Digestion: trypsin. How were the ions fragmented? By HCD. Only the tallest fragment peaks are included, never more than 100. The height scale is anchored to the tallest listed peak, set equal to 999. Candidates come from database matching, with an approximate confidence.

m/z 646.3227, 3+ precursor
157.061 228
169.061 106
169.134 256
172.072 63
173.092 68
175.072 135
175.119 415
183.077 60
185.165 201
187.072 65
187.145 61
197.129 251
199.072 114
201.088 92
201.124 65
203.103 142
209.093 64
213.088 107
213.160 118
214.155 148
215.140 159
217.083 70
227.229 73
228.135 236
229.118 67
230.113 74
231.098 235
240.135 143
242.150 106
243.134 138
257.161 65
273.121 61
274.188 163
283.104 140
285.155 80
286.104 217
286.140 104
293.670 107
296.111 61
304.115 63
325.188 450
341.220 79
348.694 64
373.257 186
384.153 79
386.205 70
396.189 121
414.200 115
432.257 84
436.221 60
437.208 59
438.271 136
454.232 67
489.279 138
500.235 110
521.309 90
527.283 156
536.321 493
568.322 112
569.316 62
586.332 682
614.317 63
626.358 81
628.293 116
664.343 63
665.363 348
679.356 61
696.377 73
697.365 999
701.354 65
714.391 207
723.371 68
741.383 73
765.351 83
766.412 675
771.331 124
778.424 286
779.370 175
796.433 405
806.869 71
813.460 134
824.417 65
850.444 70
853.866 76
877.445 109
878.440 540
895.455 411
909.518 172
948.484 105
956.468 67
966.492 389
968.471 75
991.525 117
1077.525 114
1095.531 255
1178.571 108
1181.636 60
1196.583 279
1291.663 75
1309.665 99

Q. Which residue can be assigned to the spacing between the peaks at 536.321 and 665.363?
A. They sit 129.042 apart, and that matches glutamate (E) (residue mass 129.043).

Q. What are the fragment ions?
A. [(157.061, "b2-H2O"), (175.072, "b2"), (175.119, "y1"), (257.161, "y2-NH3"), (274.188, "y2"), (286.104, "b3-H2O"), (304.115, "b3"), (325.188, "int(PVQ)"), (341.220, "int(VQL)"), (373.257, "y3"), (438.271, "int(PVQL)"), (454.232, "int(EPVQ)"), (500.235, "b5"), (536.321, "y4"), (628.293, "b6"), (665.363, "y5"), (723.371, "b7-H2O"), (741.383, "b7"), (766.412, "y6"), (824.417, "b8-H2O"), (877.445, "y7-H2O"), (895.455, "y7"), (948.484, "y8-H2O"), (966.492, "y8"), (1077.525, "y9-H2O"), (1095.531, "y9"), (1178.571, "y10-H2O"), (1196.583, "y10"), (1291.663, "y11-H2O"), (1309.665, "y11")]

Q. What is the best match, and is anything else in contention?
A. SSEPVQLTEAETEYVVR (prob. 0.99)